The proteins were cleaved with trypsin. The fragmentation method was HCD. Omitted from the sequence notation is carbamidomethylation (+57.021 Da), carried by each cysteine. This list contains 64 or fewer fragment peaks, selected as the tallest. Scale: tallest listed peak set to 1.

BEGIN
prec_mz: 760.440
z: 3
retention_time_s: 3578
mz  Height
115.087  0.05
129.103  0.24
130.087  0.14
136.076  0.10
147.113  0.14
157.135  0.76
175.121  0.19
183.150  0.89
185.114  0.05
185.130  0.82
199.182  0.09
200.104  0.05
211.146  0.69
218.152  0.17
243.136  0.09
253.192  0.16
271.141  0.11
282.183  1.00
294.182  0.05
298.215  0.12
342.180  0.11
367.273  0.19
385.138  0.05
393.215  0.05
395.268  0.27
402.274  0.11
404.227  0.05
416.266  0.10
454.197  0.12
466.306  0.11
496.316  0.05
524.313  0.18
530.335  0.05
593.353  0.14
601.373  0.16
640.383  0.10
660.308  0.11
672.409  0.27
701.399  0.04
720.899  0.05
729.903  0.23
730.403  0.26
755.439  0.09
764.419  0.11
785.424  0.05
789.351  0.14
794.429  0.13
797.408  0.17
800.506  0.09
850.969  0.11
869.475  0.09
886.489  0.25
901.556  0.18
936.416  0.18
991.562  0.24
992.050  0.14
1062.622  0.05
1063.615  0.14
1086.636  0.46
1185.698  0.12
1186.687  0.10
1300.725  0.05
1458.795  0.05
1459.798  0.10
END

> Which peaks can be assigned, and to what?
- y1-H2O, 129.103
- y1-NH3, 130.087
- y1, 147.113
- a2, 157.135
- internal-IP-CO, 183.150
- b2, 185.130
- internal-AQ, 200.104
- internal-IP, 211.146
- y2, 218.152
- internal-LE, 243.136
- internal-AAQ, 271.141
- internal-PLA, 282.183
- b3, 298.215
- internal-AAQA, 342.180
- a4, 367.273
- b4, 395.268
- y4, 402.274
- internal-PLALE, 524.313
- y5, 530.335
- y12^2, 593.353
- y6, 601.373
- y7, 672.409
- y14^2, 701.399
- y15-H2O^2, 720.899
- y15^2, 729.903
- y15^2+i, 730.403
- y16-H2O^2, 785.424
- y16^2, 794.429
- y8, 800.506
- y17^2, 850.969
- y18^2, 886.489
- y9, 901.556
- y20^2, 991.562
- y11, 1086.636
- y12, 1185.698
- y13, 1300.725
- y15, 1458.795

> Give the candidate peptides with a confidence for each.
ALIPLALEGTDVGQTKAAQALAK
ID confidence: high

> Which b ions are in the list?
b2, b3 and b4.

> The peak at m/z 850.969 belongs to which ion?
The ion y17^2 gives the peak at m/z 850.969; it corresponds to the last 17 residues (LEGTDVGQTKAAQALAK), charge 2+.

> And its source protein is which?
Protein unc-45 homolog A (UNC45A, Q9H3U1), residues 692 to 714.